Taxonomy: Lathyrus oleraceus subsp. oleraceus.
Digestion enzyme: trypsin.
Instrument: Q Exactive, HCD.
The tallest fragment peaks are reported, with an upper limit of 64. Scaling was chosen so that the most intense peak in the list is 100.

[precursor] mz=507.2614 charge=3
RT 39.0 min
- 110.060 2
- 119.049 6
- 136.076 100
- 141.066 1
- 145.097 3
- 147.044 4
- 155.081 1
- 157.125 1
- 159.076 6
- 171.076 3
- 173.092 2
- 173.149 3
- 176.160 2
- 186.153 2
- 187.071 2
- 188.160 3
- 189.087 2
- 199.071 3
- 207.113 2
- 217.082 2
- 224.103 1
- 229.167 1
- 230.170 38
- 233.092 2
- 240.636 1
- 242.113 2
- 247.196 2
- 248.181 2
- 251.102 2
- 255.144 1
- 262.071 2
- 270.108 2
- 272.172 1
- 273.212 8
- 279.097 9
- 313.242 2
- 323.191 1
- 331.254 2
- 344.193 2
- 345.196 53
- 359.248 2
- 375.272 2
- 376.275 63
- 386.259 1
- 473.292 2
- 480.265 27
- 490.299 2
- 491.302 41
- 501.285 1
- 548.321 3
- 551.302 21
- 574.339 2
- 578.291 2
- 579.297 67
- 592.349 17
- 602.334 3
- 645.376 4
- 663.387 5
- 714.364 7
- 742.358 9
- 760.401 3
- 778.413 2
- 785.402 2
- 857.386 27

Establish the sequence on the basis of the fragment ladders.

Given a precursor m/z of 507.2614 and a charge of 3+, the neutral mass equals 1518.762 Da.

y series, C-terminal end first, starting from the mass of water plus a proton (19.018):
y1 376.275: +357.257 = K(+229.16)
y2 491.302: +115.027 = D
y3 592.349: +101.047 = T
y4 663.387: +71.038 = A
y5 778.413: +115.026 = D
The last y ion falls 741.36 short of MH+, which corresponds to a stretch of undetermined residues

In the b series, reading runs from the N-terminus and begins at a proton (1.007):
b1 345.196: +344.189 = D with the terminal +229.16
b3 579.297: +234.101 = a gap that fits A + Y, or F + S, or H + P (order open)
b4 742.358: +163.061 = Y
b5 857.386: +115.028 = D

Reading, N- to C-terminus: [TMT6plex]-D(234.101 Da)YDATDK[TMT6plex] (unresolved stretches are given as masses).

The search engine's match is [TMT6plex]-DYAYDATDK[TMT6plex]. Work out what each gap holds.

YA weighs 234.100, for the gap of 234.101.
The whole peptide comes to 1518.761 Da, against 1518.762 measured.

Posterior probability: 0.99
Identified fragments: {"136.08": "imm(Y)", "579.30": "b3", "376.28": "y1", "345.20": "b1", "491.30": "y2", "230.17": "tag ion", "480.27": "a2", "857.39": "b5", "551.30": "a3", "592.35": "y3", "742.36": "b4", "279.10": "int(YD)", "714.36": "a4", "159.08": "int(DA-CO)", "663.39": "y4", "645.38": "y4-H2O", "145.10": "int(AT-CO)", "199.07": "int(TD-H2O)", "760.40": "y5-H2O", "187.07": "int(DA)", "189.09": "int(TD-CO)", "778.41": "y5", "173.09": "int(AT)", "574.34": "y3-H2O", "251.10": "int(YD-CO)", "473.29": "y2-H2O", "217.08": "int(TD)", "359.25": "y1-NH3", "155.08": "int(AT-H2O)", "323.19": "y4-H2O++"}